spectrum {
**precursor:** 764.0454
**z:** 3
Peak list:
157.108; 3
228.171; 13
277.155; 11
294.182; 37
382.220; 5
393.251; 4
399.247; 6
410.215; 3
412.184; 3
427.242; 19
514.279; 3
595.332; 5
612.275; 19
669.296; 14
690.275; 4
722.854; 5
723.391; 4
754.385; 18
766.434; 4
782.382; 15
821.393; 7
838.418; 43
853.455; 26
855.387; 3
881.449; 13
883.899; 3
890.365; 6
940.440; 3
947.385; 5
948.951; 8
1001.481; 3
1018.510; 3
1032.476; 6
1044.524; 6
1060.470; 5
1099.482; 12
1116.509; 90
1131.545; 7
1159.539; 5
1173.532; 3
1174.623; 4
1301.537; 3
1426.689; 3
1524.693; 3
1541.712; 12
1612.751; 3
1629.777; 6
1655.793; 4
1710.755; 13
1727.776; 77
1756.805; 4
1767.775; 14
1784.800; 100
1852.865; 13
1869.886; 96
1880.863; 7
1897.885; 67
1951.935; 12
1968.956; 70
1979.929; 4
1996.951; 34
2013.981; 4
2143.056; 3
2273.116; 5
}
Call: RNGVPAQDYDGPRDADGIVKF
Conf.: 99%
Monoisotopic mass: 2289.1138 Da | Error: +0.2 ppm | Share of listed intensity explained: 80% | Backbone bonds with an ion: 14 of 20 | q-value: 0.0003 | Protein match: Protein disulfide-isomerase (pdi-3, G5ED07) | Location: 102-122 | Organism: Caenorhabditis elegans | Precursor neutral mass: 2289.114 Da | Order not shown by the fragments: R1-V4, P5-A6, P12-R13, K20-F21
Explained peaks: VK internal = 228.17 | y2-NH3 = 277.16 | y2 = 294.18 | y3 = 393.25 | a4 = 399.25 | b4-NH3 = 410.22 | PAQD internal = 412.18 | b4 = 427.24 | b6 = 595.33 | PRDADG internal = 612.28 | PAQDYD internal = 690.28 | b7 = 723.39 | b8-NH3 = 821.39 | b8 = 838.42 | b16-H2O 2+ = 855.39 | b17-H2O 2+ = 883.90 | b18-H2O 2+ = 940.44 | b9 = 1001.48 | b10-NH3 = 1099.48 | b10 = 1116.51 | b11 = 1173.53 | y11 = 1174.62 | b13 = 1426.69 | b14-NH3 = 1524.69 | b14 = 1541.71 | b15 = 1612.75 | b16-NH3 = 1710.76 | b16 = 1727.78 | a17 = 1756.81 | b17-NH3 = 1767.78 | b17 = 1784.80 | a18 = 1869.89 | b18-NH3 = 1880.86 | b18 = 1897.89 | a19 = 1968.96 | b19-NH3 = 1979.93 | b19 = 1996.95

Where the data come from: Organism: Caenorhabditis elegans. Conditions of this sample: strain: syp-4::ha(ie29); gfp::cosa-1(meIs8); genotype: HA-tagged SYP-4, GFP-tagged COSA-1; material: meiotic nuclei from germline; time: young adult (48 hours after L1); medium: peptone-enriched nematode growth medium with E. coli OP50; treatment: bait: anti-HA antibody (SYP-4::HA); extract: anti-HA immunoprecipitation, in-gel digestion. Proteins were cut into peptides with chymotrypsin.